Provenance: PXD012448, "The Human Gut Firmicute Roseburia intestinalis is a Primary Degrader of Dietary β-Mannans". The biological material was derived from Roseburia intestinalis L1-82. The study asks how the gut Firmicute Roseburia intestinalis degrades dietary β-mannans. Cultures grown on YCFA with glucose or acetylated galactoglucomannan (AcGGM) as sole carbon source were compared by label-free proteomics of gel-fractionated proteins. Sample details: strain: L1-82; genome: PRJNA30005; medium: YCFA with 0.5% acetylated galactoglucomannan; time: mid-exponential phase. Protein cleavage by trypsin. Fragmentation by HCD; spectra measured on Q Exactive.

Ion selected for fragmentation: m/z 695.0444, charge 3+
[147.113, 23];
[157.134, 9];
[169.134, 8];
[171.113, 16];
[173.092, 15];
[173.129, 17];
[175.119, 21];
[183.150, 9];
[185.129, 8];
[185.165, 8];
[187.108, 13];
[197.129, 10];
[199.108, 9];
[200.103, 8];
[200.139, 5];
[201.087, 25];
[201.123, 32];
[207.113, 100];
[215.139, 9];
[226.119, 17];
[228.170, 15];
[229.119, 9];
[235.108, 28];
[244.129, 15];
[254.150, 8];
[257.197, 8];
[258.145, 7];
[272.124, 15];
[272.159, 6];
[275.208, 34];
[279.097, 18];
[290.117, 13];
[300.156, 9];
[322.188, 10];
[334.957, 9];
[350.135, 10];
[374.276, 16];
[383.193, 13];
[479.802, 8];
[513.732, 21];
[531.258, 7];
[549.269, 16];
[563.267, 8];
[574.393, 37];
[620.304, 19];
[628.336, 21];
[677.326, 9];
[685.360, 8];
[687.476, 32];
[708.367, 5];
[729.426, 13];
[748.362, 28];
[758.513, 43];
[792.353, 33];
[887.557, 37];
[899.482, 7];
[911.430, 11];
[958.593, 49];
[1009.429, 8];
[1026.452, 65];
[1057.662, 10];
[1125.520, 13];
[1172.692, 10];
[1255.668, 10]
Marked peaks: y1 +K (147.113), y2 +K (275.208), y3 +V (374.276), y5 +SL (574.393), y6 +I (687.476), y7 +A (758.513), y8 +E (887.557), y9 +A (958.593), y9^2 (479.802), y10 +V (1057.662), y11 +D (1172.692), b2 +SF (235.108), b3 +D (350.135), b5 +KA (549.269), b6 +A (620.304), b7 +Q (748.362), b8 +Y (911.430), b9 +D (1026.452), b9^2 (513.732), b10 +V (1125.520), b10^2 (563.267), y2-18 (257.197), b5-18 (531.258), b9-17 (1009.429), a2 (207.113), int AI-28 (157.134), int VA (171.113), int AE-28 (173.092), int IS-28 (173.129), int AI (185.129), int AQ (200.103), int KA (200.139), int AE (201.087), int IS (201.123), int VK (228.170), int DK (244.129), int AIS-18 (254.150), int AEA (272.124), int AIS (272.159), int YD (279.097), int VAE (300.156)
Suggested sequence: SFDKAAQYDVAEAISLVKK (confidence 99%)
Molecular formula: C94H151N23O30 | Monoisotopic mass: 2082.0997 Da | Error: +5.6 ppm | Matched intensity: 76% | Taxon: Roseburia intestinalis | Residues the ladder does not order: S1-F2, K4-A5, S15-L16